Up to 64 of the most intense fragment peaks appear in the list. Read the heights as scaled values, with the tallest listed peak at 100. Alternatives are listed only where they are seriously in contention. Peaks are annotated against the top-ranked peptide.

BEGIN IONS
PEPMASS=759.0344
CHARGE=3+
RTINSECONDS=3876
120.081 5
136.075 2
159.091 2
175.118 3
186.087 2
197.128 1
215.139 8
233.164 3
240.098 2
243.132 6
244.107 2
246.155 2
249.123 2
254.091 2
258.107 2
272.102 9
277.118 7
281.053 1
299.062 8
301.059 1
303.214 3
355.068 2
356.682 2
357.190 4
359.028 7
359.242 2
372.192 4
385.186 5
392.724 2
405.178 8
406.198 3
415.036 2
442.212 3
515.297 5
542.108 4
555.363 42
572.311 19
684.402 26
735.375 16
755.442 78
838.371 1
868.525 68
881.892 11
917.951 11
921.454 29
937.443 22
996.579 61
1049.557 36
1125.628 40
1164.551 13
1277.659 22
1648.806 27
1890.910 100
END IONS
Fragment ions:
303.214,y2 +RK
515.297,y4 +PD
572.311,y5 +G
735.375,y6 +Y
921.454,y7 +W
1049.557,y8 +K
1277.659,y10 +LD
1648.806,y15
1890.910,y18 +GGQ
272.102,b2 +[+27.9949]-GW
385.186,b3 +L
442.212,b4 +G
937.443,y18-NH3++
254.091,b2-H2O
244.107,a2
357.190,a3
186.087,internal GQ
258.107,internal AAD
136.075,immonium Y
159.091,immonium W
Leading candidate: [+27.9949]-GWLGGQGGAADLDKWYGPDRK
Match probability: 0.85
Chemical formula: C102H147N29O31 | Theoretical neutral mass: 2274.0818 Da | Precursor error: -0.2 ppm | Cleavages seen: 11 of 20 | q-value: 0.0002 | Taxon: Chlamydomonas reinhardtii

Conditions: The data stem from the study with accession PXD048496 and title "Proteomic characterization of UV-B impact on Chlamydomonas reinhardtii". This one is from Chlamydomonas reinhardtii. The sample: material: cells, membrane-enriched pellet; treatment: control (UV-B blocked); time: 16 h; medium: High Salt Medium. The protein sample was treated with trypsin for digestion. Instrument | Q Exactive HF.